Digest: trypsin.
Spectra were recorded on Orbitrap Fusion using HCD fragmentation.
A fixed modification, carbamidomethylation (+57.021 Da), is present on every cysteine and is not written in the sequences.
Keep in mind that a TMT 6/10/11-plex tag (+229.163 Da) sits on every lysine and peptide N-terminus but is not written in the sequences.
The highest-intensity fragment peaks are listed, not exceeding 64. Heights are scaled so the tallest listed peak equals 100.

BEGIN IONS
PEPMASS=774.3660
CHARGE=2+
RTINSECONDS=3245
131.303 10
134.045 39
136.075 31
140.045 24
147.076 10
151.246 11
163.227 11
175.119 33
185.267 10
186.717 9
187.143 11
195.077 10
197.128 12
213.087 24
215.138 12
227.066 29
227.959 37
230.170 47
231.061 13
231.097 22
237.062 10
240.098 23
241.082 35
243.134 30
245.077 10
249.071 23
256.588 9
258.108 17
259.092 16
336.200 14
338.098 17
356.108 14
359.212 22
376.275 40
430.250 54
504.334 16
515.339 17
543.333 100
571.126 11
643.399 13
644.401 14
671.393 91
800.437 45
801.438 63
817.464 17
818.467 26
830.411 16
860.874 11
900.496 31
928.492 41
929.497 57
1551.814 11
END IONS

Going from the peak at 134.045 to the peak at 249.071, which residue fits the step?
Gap: 115.026 | Match: aspartate (D) | Residue mass: 115.027

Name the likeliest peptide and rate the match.
EALQEQLEEDD
How sure: 99%

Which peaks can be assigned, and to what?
[(134.045, "y1+"), (249.071, "y2+"), (359.212, "b1+"), (430.250, "b2+"), (543.333, "b3+"), (671.393, "b4+"), (800.437, "b5+"), (928.492, "b6+"), (231.061, "y2-H2O+"), (515.339, "a3+"), (643.399, "a4+"), (900.496, "a6+"), (230.170, "whole tag")]